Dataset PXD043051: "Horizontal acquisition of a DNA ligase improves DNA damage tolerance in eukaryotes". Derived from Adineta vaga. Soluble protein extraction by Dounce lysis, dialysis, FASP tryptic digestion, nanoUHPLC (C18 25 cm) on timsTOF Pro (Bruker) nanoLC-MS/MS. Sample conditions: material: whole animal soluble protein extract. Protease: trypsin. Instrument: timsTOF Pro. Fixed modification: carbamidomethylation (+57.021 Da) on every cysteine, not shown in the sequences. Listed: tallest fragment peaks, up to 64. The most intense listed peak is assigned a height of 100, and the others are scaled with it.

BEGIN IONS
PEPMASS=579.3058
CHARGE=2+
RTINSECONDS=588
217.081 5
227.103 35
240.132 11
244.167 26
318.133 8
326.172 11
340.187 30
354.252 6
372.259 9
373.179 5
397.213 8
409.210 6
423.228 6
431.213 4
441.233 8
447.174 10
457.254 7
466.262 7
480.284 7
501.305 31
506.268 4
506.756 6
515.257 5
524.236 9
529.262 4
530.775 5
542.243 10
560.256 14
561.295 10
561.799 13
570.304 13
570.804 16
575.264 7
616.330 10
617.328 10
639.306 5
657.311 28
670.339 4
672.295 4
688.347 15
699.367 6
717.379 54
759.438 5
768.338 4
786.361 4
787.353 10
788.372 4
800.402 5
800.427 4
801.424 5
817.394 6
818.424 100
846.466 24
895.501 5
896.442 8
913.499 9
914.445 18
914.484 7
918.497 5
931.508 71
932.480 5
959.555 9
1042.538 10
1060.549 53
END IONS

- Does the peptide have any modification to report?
  Nope.

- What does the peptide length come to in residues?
  Residue count: 10.

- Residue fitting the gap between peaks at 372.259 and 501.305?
  The two peaks differ by 129.046; this matches glutamate (E), residue mass 129.043.

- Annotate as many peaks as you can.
  internal TD 217.081; b2 227.103; y2 244.167; b3 340.187; y3-H2O 354.252; y3 372.259; b4-H2O 423.228; internal LTTD 431.213; b4 441.233; internal TTDE 447.174; y8-H2O^2+ 457.254; y8^2+ 466.262; y4 501.305; y9^2+ 530.775; precursor-H2O^2+ 570.304; precursor-H2O^2+ isotope 570.804; y5 616.330; b6-H2O 639.306; b6 657.311; y6-H2O 699.367; y6 717.379; b7-H2O 768.338; b7 786.361; y7-H2O 800.427; y7 818.424; b8-H2O 896.442; y8-H2O 913.499; b8 914.445; y8-NH3 914.484; y8 931.508; y9-H2O 1042.538; y9 1060.549

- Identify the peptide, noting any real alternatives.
  PELTTDEKPK
Probability: 0.99

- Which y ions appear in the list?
  y2, y3, y4, y5, y6, y7, y8 and y9.

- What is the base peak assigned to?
  The peak at m/z 818.424 comes from y7, that is, the last 7 residues (TTDEKPK), charge 1+.